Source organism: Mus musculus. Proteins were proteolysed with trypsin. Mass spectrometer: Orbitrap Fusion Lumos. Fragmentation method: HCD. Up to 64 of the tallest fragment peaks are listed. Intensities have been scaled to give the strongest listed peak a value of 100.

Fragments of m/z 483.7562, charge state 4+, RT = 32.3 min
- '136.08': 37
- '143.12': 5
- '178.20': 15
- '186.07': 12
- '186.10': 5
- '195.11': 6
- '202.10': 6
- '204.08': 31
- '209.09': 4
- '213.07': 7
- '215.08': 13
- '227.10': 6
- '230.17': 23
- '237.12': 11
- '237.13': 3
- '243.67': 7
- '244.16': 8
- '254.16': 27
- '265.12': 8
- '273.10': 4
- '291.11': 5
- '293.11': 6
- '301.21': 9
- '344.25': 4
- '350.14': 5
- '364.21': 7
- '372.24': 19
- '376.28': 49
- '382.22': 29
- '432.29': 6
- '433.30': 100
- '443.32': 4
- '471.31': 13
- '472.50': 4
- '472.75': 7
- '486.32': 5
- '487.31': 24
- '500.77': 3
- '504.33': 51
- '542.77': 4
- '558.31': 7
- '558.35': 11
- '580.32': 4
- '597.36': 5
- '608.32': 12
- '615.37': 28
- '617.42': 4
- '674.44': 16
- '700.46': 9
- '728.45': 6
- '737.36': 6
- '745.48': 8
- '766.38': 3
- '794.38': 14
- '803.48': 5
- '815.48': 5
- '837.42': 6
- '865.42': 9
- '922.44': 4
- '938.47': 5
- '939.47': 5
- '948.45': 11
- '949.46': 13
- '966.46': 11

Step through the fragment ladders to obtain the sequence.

Precursor: m/z 483.7562; charge: 4+; neutral mass: 1930.996 Da.

y series read C-terminus first; origin at water plus a proton (19.018):
y1 376.28: +357.26 = K(+229.16)
y2 504.33: +128.05 = Q
y3 617.42: +113.09 = L/I
y4 674.44: +57.02 = G
y5 803.48: +129.04 = E
MH+ minus the last y ion: 1128.52 = an unassigned stretch

b ions read from the N-terminal end; the starting point is a proton (1.007):
b2 254.16: +253.15 = maybe P + R; order not shown
b3 382.22: +128.06 = Q
b5 608.32: +226.10 = maybe E + P; order not shown
b6 737.36: +129.04 = E
b7 794.38: +57.02 = G
b8 865.42: +71.04 = A
b9 966.46: +101.04 = T

From b 966.46, y 803.48 and the neutral mass: 163.07 = Y

Together the steps give <gap 253.15>Q<gap 226.10>EGATYEGLQK[TMT6plex], with each open stretch written as its mass. Leu and Ile weigh the same, so both are written L.

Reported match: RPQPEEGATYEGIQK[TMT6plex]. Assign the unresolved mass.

- RP: calculated 253.154, observed 253.15
- PE: calculated 226.095, observed 226.10
Its calculated mass is 1930.995 Da, and the precursor gives 1930.996.

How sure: near certain
Assignments: 376.28 y1 | 504.33 y2 | 617.42 y3 | 674.44 y4 | 803.48 y5 | 254.16 b2 | 382.22 b3 | 608.32 b5 | 737.36 b6 | 794.38 b7 | 865.42 b8 | 966.46 b9 | 486.32 y2-H2O | 487.31 y2-NH3 | 244.16 y2-NH3++ | 237.13 b2-NH3 | 364.21 b3-H2O | 948.45 b9-H2O | 580.32 a5 | 766.38 a7 | 837.42 a8 | 938.47 a9 | 209.09 int PE-H2O | 227.10 int PE | 237.12 int TY-CO | 265.12 int TY | 293.11 int YE | 350.14 int YEG | 136.08 Imm-Y | 230.17 whole tag | 939.47 a9 isotope | 949.46 b9-H2O isotope